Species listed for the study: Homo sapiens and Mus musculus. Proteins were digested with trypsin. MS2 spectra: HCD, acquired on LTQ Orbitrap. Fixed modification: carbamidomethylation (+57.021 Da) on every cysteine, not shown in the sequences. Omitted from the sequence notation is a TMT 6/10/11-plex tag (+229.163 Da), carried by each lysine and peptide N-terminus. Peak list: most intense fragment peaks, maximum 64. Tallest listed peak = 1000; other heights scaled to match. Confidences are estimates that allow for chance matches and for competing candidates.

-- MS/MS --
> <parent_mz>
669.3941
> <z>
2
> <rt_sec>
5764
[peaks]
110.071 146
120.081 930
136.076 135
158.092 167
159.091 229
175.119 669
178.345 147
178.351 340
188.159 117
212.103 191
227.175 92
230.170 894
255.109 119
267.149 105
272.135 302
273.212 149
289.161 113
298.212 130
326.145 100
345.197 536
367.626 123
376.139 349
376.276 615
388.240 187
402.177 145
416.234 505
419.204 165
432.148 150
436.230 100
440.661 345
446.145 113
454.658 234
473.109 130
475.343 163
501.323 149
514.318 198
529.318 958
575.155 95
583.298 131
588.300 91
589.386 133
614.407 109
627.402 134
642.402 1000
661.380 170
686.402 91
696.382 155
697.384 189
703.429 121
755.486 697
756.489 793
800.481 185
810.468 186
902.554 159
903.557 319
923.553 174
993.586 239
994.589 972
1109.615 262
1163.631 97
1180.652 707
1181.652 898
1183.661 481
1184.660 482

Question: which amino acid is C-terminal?
That is arginine (R).

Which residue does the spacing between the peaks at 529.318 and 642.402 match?
Delta = 113.084; match: leucine or isoleucine (L/I) (residue mass 113.084).

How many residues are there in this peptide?
The peptide is 9 residues long.

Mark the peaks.
y1 175.119 | y2 289.161 | y3 436.230 | y4 583.298 | y5 696.382 | y8 993.586 | b1 345.197 | b2 416.234 | b3 529.318 | b4 642.402 | b5 755.486 | b6 902.554 | y1-NH3 158.092 | y2-NH3 272.135 | y3-NH3 419.204 | a2 388.240 | a3 501.323 | a4 614.407 | internal ALI 298.212 | immonium F 120.081 | whole tag 230.170

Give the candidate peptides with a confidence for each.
{"DALILFFNR": "confident, 99%"}